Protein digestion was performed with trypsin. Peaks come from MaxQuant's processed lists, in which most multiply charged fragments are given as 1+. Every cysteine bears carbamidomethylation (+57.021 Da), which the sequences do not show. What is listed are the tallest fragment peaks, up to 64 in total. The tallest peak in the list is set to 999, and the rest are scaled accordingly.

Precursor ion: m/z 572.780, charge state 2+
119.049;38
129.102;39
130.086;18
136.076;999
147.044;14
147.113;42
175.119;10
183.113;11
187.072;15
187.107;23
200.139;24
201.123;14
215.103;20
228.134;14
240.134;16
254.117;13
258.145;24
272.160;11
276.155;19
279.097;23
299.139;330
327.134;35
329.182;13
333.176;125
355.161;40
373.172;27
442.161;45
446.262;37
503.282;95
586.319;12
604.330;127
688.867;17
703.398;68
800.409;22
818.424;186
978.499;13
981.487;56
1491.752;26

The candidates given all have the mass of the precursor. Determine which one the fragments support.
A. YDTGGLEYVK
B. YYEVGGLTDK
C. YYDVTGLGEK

YYDVTGLGEK, candidate C.

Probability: 99%
Peak identities: 147.113 (y1), 276.155 (y2), 333.176 (y3), 446.262 (y4), 503.282 (y5), 604.330 (y6), 703.398 (y7), 818.424 (y8), 981.487 (y9), 327.134 (b2), 442.161 (b3), 129.102 (y1-H2O), 130.086 (y1-NH3), 258.145 (y2-H2O), 586.319 (y6-H2O), 800.409 (y8-H2O), 299.139 (a2), 183.113 (int(VT-H2O)), 187.072 (int(GE)), 187.107 (int(DV-CO)), 201.123 (int(VT)), 215.103 (int(DV)), 228.134 (int(GLG)), 272.160 (int(TGL)), 279.097 (int(YD)), 329.182 (int(TGLG)), 373.172 (int(DVTG)), 136.076 (imm Y)